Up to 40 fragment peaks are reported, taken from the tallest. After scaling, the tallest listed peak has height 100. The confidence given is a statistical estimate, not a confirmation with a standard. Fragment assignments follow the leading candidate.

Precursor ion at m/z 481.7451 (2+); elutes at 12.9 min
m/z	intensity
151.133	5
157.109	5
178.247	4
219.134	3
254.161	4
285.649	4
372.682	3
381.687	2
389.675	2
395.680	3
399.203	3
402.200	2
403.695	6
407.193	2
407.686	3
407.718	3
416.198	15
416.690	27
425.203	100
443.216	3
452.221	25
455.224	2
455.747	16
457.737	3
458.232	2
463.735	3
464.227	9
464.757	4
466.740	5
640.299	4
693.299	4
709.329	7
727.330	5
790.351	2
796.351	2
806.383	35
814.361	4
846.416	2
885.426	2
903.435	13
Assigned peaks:
- 219.134: y2
- 709.329: y7
- 806.383: y8
- 403.695: y8^2+
- 254.161: b2
- 285.649: b5^2+
- 372.682: b7^2+
- 416.198: b8^2+
- 640.299: b6-NH3
- 727.330: b7-NH3
- 814.361: b8-NH3
- 407.193: b8-H2O^2+
- 407.686: b8-NH3^2+
Candidates:
1) RPCGRSSSL 0.99
Calculated mass: 961.4763 Da
Error: -0.7 ppm
Share of listed intensity explained: 28%
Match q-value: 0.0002
Protein: Rho guanine nucleotide exchange factor 6 (ARHGEF6, Q15052)
Protein positions: 117-125
Organism: Homo sapiens
Observed mass: 961.476 Da

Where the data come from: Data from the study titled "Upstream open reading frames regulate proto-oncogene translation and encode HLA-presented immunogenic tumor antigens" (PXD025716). The sample is from Homo sapiens. Sample details: material: CD34-enriched hematopoietic progenitor cells from mobilized blood; clinical group: benign (no hematological malignancy); extract: HLA class I peptides (W6/32 immunoaffinity); method: nano-LC-MS/MS, Orbitrap Fusion Lumos, CID, positive. The peptides were analyzed without enzymatic digestion. Ion dissociation was performed by CID.